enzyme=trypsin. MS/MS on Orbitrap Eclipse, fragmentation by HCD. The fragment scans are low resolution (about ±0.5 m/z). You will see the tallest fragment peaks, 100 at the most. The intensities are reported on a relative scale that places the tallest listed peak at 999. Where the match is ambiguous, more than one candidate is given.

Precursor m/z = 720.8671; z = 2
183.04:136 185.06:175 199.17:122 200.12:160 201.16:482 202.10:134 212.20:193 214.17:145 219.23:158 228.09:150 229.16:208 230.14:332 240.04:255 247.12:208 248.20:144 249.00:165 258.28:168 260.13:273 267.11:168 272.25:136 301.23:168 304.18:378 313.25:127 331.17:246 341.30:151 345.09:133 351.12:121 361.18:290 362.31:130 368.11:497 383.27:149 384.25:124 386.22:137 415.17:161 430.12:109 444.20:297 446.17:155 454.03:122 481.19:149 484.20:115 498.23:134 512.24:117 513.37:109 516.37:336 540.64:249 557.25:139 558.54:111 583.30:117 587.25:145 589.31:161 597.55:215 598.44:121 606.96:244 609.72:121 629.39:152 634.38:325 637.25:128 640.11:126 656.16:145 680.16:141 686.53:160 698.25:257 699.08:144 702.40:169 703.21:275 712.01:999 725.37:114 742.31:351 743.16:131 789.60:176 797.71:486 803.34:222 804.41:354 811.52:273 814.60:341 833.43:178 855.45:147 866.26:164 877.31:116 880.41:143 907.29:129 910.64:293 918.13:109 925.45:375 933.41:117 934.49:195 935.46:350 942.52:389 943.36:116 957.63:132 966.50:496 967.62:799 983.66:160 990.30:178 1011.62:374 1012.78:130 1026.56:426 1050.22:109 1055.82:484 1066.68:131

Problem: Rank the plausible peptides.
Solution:
1. EVWTNLWEHVK 0.99

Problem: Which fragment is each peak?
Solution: 201.16 [a2], 229.16 [b2], 383.27 [y3], 415.17 [b3], 498.23 [b4-H2O], 512.24 [y4], 516.37 [b4], 698.25 [y5], 699.08 [y5 isotope], 712.01 [p-H2O++], 725.37 [b6-H2O], 811.52 [y6], 925.45 [y7], 1026.56 [y8]

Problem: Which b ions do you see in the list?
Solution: b2, b3 and b4.

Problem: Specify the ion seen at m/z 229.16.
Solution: The peak at m/z 229.16 is b2: the first 2 residues (EV), charge 1+.

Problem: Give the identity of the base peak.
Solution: The annotation at m/z 712.01 is p-H2O++, which stands for the whole peptide after loss of water.